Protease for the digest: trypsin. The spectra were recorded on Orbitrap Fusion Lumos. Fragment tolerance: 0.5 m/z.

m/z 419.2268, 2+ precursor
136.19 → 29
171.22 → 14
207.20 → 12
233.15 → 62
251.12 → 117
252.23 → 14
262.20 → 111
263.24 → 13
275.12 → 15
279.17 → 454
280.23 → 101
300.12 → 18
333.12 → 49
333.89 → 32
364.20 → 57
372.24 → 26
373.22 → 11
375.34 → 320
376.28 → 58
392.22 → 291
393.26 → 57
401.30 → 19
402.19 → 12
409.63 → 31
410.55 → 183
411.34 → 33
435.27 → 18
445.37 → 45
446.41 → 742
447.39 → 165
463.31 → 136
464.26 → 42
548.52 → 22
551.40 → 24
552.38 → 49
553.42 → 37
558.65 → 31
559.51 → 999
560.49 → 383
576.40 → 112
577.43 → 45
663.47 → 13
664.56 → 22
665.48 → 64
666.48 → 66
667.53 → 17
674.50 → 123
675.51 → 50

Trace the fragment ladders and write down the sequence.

Precursor record: m/z 419.2268 | charge 2+ | neutral mass 836.439 Da.

Take water plus a proton (19.018) as the start and read the y series from the C-terminus:
y2 262.20: +243.18 = tentatively D + K/Q, or E + N, or G + W, or R + S, order unknown
y3 375.34: +113.14 = L/I
y4 446.41: +71.07 = A
y5 559.51: +113.10 = L/I
y6 674.50: +114.99 = D
The last y ion falls 162.95 short of MH+, which corresponds to Y

b series, N-terminal residue first, counted from a proton (1.007):
b2 279.17: +278.16 = tentatively D + Y, or F + M, or M + M(+15.99), order unknown
b3 392.22: +113.05 = L/I
b4 463.31: +71.09 = A
b5 576.40: +113.09 = L/I
b6 663.47: +87.07 = S
Subtract the last b ion from the whole peptide (MH+, less water): 155.97 = R

The spectrum is assigned to YDIALSR, calculated mass 836.439 Da. The steps do not tell L from I, so the letters chosen there are not shown by the ladders.

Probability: 99%
Annotation: y2 at 262.20, y3 at 375.34, y4 at 446.41, y5 at 559.51, y6 at 674.50, b2 at 279.17, b3 at 392.22, b4 at 463.31, b5 at 576.40, b6 at 663.47, b4-H2O at 445.37, a2 at 251.12, a3 at 364.20, p-H2O++ at 410.55, y3 isotope at 376.28, b3 isotope at 393.26, y4 isotope at 447.39, b4 isotope at 464.26, y5 isotope at 560.49, b5 isotope at 577.43, y6 isotope at 675.51